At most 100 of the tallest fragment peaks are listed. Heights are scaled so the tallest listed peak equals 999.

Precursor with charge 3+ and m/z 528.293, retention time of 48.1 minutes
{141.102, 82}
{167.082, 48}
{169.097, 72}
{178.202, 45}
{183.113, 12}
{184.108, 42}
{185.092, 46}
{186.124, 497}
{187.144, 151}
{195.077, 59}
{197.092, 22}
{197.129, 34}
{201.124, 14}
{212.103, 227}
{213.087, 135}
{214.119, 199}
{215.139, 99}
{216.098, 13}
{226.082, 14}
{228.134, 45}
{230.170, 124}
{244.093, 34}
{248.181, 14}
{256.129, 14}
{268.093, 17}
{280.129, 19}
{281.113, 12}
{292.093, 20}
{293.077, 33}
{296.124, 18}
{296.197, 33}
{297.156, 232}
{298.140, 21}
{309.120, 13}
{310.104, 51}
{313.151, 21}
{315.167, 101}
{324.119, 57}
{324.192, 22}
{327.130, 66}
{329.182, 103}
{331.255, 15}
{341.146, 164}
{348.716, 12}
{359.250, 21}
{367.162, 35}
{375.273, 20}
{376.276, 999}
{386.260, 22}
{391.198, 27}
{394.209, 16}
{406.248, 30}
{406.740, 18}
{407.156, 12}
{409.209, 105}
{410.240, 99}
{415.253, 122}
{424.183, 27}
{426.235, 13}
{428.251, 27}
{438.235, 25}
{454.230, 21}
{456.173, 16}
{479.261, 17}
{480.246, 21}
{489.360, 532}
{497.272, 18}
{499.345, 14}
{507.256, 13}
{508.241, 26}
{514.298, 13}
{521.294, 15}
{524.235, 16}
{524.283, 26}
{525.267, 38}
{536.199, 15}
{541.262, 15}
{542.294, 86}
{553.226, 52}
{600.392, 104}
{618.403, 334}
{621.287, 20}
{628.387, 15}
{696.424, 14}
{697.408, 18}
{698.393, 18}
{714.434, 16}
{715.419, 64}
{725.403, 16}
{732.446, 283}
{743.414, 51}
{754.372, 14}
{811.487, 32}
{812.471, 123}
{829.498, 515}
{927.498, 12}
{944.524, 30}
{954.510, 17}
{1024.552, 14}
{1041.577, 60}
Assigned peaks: {"y1": 376.276, "y2": 489.360, "y3": 618.403, "y4": 732.446, "y5": 829.498, "y5^2": 415.253, "y6": 944.524, "y7": 1041.577, "y7^2": 521.294, "b2": 214.119, "b3": 315.167, "b4": 428.251, "b5": 542.294, "b7": 754.372, "y1-NH3": 359.250, "y3-H2O": 600.392, "y4-H2O": 714.434, "y4-NH3": 715.419, "y5-H2O": 811.487, "y5-NH3": 812.471, "y5-H2O^2": 406.248, "y5-NH3^2": 406.740, "y6-NH3": 927.498, "y7-NH3": 1024.552, "b2-NH3": 197.092, "b3-H2O": 297.156, "b3-NH3": 298.140, "b4-H2O": 410.240, "b5-H2O": 524.283, "b5-NH3": 525.267, "a2": 186.124, "a5": 514.298, "VT-H2O internal": 183.113, "NP-CO internal": 184.108, "PD-CO internal": 185.092, "TL-CO internal": 187.144, "TL-H2O internal": 197.129, "VT internal": 201.124, "NP internal": 212.103, "PD internal": 213.087, "TL internal": 215.139, "NE-CO internal": 216.098, "NE-H2O internal": 226.082, "LN internal": 228.134, "NE internal": 244.093, "NPD internal": 327.130, "TLN internal": 329.182, "PNE internal": 341.146, "NPDP internal": 424.183, "TLNP internal": 426.235, "PNEI internal": 454.230, "DPNE internal": 456.173, "PDPNE internal": 553.226, "whole tag": 230.170}
Potential peptides:
* NVTLNPDPNEIK(tmt) (very high)
Formula: C66[13C]4H116N17[15N]O23
Backbone bonds with an ion: 10 of 11
Protein: Isopentenyl-diphosphate Delta-isomerase 1 (Idi1, P58044)
Protein positions: 158-169
Organism: Mus musculus
Neutral mass: 1581.857 Da

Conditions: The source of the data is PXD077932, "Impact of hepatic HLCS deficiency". Origin (species): Mus musculus. Sample details: run type: fraction series; material: liver; genotype: Hlcs floxed; time: 24 h fasted; tmt mix: eGFP-injected control and iCre-injected Hlcs liver knockout; fraction: 11. The digestion used trypsin. Instrument: Orbitrap Fusion Lumos, HCD.